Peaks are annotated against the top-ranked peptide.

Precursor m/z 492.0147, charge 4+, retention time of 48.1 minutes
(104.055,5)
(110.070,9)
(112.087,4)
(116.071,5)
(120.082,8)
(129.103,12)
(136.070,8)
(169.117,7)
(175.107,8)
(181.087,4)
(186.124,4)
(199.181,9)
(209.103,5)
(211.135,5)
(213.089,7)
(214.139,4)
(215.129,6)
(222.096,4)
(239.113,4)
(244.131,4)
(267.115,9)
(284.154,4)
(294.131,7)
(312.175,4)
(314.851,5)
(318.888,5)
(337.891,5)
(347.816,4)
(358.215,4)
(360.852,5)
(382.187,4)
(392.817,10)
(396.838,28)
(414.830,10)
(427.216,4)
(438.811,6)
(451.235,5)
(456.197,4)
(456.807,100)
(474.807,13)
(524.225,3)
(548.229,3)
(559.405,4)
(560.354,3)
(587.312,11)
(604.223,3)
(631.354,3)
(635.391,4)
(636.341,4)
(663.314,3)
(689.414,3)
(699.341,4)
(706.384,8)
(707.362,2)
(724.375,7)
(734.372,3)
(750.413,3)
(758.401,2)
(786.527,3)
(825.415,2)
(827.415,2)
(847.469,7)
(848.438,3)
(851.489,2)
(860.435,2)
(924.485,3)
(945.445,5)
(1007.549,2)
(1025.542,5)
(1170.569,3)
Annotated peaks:
y5	587.312
y6	724.375
y7	825.415
y8	924.485
y9	1025.542
b3	358.215
a2	199.181
immonium M	104.055
immonium H	110.070
immonium R-NH3	112.087
Possible peptides:
- LIMEDKPLTVTHPDVTR - 90%
Formula: C86H145N23O27S | Calculated mass: 1964.0401 Da | Error: -5.3 ppm | Matched intensity: 13% | Cleavages seen: 6 of 16 | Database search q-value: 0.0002 | Protein match: Predicted nucleoside-diphosphate sugar epimerases (Cgl0347, Q8NTG0) | Precursor neutral mass: 1964.030 Da

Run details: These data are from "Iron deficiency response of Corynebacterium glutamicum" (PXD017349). This one is from Corynebacterium glutamicum ATCC 13032. The study examines how the soil bacterium Corynebacterium glutamicum adjusts its proteome to iron limitation during growth in glucose minimal medium. Wild-type cells were grown with regular (36 µM) or low (1 µM) iron in biological triplicates, with technical replicates, and harvested in late exponential phase. They were analysed by shotgun nanoLC-MS/MS and SWATH-MS quantification. Peptides were produced with trypsin as the protease. Recorded on TripleTOF 6600.